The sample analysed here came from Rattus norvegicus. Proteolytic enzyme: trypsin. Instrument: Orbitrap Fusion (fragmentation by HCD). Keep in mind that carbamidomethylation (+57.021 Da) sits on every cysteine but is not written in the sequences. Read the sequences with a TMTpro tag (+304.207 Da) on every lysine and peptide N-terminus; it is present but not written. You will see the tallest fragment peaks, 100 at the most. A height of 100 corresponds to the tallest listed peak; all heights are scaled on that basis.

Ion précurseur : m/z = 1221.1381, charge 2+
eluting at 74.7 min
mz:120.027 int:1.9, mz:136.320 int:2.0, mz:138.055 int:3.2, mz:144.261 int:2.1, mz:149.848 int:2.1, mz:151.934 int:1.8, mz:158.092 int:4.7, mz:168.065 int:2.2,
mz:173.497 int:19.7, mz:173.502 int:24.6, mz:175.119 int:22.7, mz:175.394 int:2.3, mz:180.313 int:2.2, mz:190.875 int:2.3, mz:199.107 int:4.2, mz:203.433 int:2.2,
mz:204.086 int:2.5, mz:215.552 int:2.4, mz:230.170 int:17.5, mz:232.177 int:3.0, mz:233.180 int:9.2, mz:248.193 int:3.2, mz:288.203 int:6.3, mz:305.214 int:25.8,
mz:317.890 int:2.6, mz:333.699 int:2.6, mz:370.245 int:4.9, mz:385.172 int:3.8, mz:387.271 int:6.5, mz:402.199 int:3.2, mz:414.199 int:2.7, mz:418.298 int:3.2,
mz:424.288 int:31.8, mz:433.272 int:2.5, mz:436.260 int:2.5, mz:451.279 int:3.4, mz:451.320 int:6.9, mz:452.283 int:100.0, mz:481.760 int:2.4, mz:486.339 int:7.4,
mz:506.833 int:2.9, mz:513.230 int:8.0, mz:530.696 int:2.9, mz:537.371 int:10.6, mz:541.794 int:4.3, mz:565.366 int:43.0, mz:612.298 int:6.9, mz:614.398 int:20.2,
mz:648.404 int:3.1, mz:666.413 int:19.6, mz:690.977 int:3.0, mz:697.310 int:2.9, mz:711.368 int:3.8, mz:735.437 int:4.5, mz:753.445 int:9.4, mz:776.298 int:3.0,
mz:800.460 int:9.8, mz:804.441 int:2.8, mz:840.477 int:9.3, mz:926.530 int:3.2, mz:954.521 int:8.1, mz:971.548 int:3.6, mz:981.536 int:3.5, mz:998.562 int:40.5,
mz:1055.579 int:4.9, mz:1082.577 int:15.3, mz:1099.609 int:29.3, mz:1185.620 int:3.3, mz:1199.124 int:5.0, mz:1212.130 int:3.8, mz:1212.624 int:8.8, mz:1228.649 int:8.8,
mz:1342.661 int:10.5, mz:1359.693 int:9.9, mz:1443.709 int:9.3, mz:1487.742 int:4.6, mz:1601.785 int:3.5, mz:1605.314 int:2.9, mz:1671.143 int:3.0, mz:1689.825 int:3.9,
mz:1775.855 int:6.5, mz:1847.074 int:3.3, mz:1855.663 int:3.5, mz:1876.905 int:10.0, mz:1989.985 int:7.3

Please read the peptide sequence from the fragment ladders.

The precursor sits at m/z 1221.1381 with charge 2+, so the neutral mass is 2440.262 Da.

y ions read from the C-terminal end; the starting point is water plus a proton (19.018):
y1 175.119: +156.101 = R
y2 288.203: +113.084 = L/I
y3 387.271: +99.068 = V
y4 486.339: +99.068 = V
y5 614.398: +128.059 = Q
y? 800.460: +186.062 = possibly W, or A + D, or E + G (order not shown)
y? 998.562: +198.102 = possibly P + T (order not shown)
y? 1099.609: +101.047 = T
y? 1228.649: +129.040 = E
y? 1359.693: +131.044 = M
y? 1487.742: +128.049 = Q
y? 1601.785: +114.043 = N
y? 1775.855: +174.070 = possibly S + S
y? 1876.905: +101.050 = T
y? 1989.985: +113.080 = L/I
Gap between the last y ion and the whole peptide (MH+): 451.28 = F with the terminal +304.21

Here is the b series, read from the N-terminus and starting from a proton (1.007):
b1 452.283: +451.276 = F with the terminal +304.21
b2 565.366: +113.083 = L/I
b3 666.413: +101.047 = T
b4 753.445: +87.032 = S
b5 840.477: +87.032 = S
b6 954.521: +114.044 = N
b7 1082.577: +128.056 = Q
b9 1342.661: +260.084 = possibly E + M (order not shown)
b10 1443.709: +101.048 = T

Putting the steps together: FLTSSNQMET[gap 198.102][gap 186.062]QVVLR. This is not a full sequence. Each L may be isoleucine.

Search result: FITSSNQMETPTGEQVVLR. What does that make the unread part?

PT accounts for the 198.102 gap (calc. 198.100).
GE accounts for the 186.062 gap (calc. 186.064).
The whole peptide comes to 2440.259 Da, against 2440.262 measured.

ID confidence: very high
Peak assignments: 158.092: y1-NH3, 175.119: y1, 199.107: int TP, 288.203: y2, 305.214: intact tag, 370.245: y3-NH3, 385.172: int PTGE, 387.271: y3, 414.199: int GEQV, 424.288: a1, 452.283: b1, 486.339: y4, 513.230: int PTGEQ, 537.371: a2, 541.794: y10-NH3^2, 565.366: b2, 612.298: int PTGEQV, 614.398: y5, 648.404: b3-H2O, 666.413: b3, 735.437: b4-H2O, 753.445: b4, 800.460: y7, 840.477: b5, 926.530: a6, 954.521: b6, 981.536: y9-NH3, 998.562: y9, 1082.577: b7, 1099.609: y10, 1212.130: p-H2O^2, 1212.624: p-NH3^2, 1228.649: y11, 1342.661: b9, 1359.693: y12, 1443.709: b10, 1487.742: y13, 1601.785: y14, 1775.855: y16, 1876.905: y17, 1989.985: y18